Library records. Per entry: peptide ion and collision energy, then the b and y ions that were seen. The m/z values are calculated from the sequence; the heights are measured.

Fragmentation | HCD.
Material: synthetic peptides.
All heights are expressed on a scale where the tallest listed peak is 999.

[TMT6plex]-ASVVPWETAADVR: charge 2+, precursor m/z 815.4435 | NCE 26
175.119(90) = y1
274.187(999) = y2
301.207(120) = b1
388.239(80) = b2
389.214(10) = y3
487.308(230) = b3
531.289(10) = y5
586.376(609) = b4
632.336(60) = y6
761.379(10) = y7
869.508(20) = b6
947.458(20) = y8
998.551(70) = b7
1044.511(400) = y9
1099.599(20) = b8
1143.579(90) = y10
1170.636(20) = b9
1241.673(10) = b10
1242.648(40) = y11
1329.680(70) = y12
1356.700(420) = b11
1455.768(20) = b12

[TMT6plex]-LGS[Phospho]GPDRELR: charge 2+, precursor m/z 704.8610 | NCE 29
175.119(509) = y1
288.203(999) = y2
343.254(400) = b1
400.276(230) = b2
417.246(200) = y3
573.347(659) = y4
836.375(170) = b6
842.448(240) = y7
1121.519(100) = b8
1234.603(80) = b9

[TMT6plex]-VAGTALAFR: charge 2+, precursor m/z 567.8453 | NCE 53
175.119(999) = y1
322.187(150) = y2
329.239(629) = b1
393.224(130) = y3
400.276(280) = b2
457.297(380) = b3
506.309(60) = y4
558.345(989) = b4
577.346(40) = y5
629.382(669) = b5
742.466(80) = b6
806.452(40) = y8

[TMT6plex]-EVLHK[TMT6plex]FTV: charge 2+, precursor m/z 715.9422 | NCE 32
110.071(50) = Imm-H
359.213(619) = b1
458.281(659) = b2
533.345(999) = b5 2+
571.365(689) = b3
606.879(979) = b6 2+
657.403(699) = b7 2+
708.424(340) = b4
723.460(509) = y4
860.519(709) = y5
973.603(390) = y6
1072.672(260) = y7